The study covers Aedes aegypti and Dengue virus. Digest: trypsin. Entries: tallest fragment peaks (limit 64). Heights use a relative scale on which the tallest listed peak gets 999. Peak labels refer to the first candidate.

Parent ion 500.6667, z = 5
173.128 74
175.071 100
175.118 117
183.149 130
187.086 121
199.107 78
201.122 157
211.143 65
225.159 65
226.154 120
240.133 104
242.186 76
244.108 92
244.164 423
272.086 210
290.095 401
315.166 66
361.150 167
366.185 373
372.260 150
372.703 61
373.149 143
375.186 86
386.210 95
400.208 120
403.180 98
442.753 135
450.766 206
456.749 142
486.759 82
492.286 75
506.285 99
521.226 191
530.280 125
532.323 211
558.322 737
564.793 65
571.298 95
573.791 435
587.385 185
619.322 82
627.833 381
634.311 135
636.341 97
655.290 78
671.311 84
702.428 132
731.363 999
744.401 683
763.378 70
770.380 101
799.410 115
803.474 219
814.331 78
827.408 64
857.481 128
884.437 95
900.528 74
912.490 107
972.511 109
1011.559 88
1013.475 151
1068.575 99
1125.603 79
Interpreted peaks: 244.164 -> y2, 372.260 -> y3, 558.322 -> y5, 744.401 -> y6, 372.703 -> y6^2+, 857.481 -> y7, 972.511 -> y8, 486.759 -> y8^2+, 530.280 -> y9^2+, 573.791 -> y10^2+, 242.186 -> b2, 636.341 -> b6, 799.410 -> b7, 400.208 -> b7^2+, 912.490 -> b8, 456.749 -> b8^2+, 1011.559 -> b9, 506.285 -> b9^2+, 627.833 -> b11^2+, 226.154 -> y2-H2O, 225.159 -> b2-NH3, 619.322 -> b6-NH3, 175.071 -> internal-SS, 244.108 -> internal-WG, 272.086 -> internal-SSD-H2O, 290.095 -> internal-SSD, 315.166 -> internal-KEG, 373.149 -> internal-WGE, 403.180 -> internal-SSDL
Likeliest peptide: LKEGAHYLVWGVSSDLWGEKPK
Confidence in the match: confident
Theoretical neutral mass: 2498.2958 Da | Matched intensity: 52% | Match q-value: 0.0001 | Precursor neutral mass: 2498.297 Da | Order taken from the database: L1-K2, E3-H6, W10-G11, G18-E19, P21-K22